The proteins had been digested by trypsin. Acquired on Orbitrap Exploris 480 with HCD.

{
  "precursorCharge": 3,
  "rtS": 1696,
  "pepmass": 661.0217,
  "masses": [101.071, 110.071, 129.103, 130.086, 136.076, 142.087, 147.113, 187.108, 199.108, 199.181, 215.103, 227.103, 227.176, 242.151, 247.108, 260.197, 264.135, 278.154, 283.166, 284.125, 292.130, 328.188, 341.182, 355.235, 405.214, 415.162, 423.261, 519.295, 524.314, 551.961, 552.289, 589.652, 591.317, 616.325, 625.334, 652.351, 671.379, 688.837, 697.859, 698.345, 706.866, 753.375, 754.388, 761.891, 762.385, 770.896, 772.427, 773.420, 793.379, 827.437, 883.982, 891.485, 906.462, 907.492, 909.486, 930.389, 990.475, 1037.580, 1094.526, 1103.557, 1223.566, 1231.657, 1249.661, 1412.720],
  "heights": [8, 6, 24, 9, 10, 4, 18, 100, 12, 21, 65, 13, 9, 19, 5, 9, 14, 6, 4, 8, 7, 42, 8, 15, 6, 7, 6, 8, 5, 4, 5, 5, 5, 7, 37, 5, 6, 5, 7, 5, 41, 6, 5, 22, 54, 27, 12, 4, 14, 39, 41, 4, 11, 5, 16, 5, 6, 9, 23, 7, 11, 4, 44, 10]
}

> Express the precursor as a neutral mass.
1980.043 Da, where the mass equals 3 times (m/z − 1.00728).

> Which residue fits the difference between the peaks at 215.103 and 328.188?
The observed gap, 113.085, agrees with the residue mass of leucine or isoleucine (L/I), 113.084.

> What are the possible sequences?
1. DVLIQYPDKHTFTYLK (99%)

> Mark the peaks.
a2 187.108 | b2 215.103 | y12-17^2 762.385 | y10 1249.661 | b3 328.188 | y11^2 706.866 | y14^2 883.982 | y13^2 827.437 | y10^2 625.334 | y12^2 770.896 | y1-18 129.103 | y12-18^2 761.891 | int. LI-28 199.181 | int. IQ 242.151 | y1 147.113 | y7 909.486 | int. LIQ 355.235 | int. QY-28 264.135 | y6 772.427 | immonium Y 136.076 | y11 1412.720 | int. LI 227.176 | y8 1037.580 | y2 260.197 | y1-17 130.086 | immonium Q 101.071 | y8^2 519.295 | int. PDK 341.182 | y11-18^2 697.859 | y10-18^2 616.325 | int. QY 292.130 | y5 671.379 | y3 423.261 | int. IQY 405.214 | immonium H 110.071 | y4 524.314 | y14^3 589.652 | y13^3 551.961 | y10-18 1231.657